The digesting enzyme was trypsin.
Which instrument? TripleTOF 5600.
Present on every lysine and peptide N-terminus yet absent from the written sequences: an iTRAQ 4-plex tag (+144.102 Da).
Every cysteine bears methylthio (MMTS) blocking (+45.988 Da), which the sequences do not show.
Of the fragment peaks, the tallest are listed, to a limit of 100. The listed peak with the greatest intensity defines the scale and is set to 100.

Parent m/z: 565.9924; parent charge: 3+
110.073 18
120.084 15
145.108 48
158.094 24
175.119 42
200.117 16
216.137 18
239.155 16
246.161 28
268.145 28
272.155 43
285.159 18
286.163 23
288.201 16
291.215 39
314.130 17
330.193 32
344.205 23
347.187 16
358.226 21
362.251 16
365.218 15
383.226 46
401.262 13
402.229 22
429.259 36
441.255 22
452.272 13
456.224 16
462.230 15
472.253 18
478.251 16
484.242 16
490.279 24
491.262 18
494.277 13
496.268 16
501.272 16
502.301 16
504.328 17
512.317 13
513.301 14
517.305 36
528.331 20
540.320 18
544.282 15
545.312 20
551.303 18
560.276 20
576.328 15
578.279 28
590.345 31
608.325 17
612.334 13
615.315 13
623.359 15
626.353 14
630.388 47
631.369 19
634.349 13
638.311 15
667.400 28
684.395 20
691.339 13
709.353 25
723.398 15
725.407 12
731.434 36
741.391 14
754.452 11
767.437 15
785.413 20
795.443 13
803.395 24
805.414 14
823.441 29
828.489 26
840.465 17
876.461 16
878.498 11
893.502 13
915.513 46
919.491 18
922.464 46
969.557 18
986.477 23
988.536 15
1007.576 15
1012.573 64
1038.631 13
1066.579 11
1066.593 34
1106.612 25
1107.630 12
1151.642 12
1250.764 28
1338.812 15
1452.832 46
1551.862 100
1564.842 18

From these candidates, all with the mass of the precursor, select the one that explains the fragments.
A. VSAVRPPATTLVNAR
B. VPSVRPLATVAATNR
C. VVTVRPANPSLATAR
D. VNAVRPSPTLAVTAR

The answer is D, VNAVRPSPTLAVTAR.

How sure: 99%
Fragment annotation: 145.11 (cleaved tag), 158.09 (y1-NH3), 175.12 (y1), 358.23 (b2), 383.23 (internal PTLA), 401.26 (a3), 429.26 (b3), 441.26 (internal NAVR), 517.31 (y5), 528.33 (b4), 576.33 (y11-NH3 2+), 590.35 (b10 2+), 630.39 (y6), 667.40 (b5-NH3), 731.43 (y7), 828.49 (y8), 915.51 (y9), 1012.57 (y10), 1066.59 (b9), 1151.64 (y11-NH3), 1338.81 (y13), 1452.83 (y14)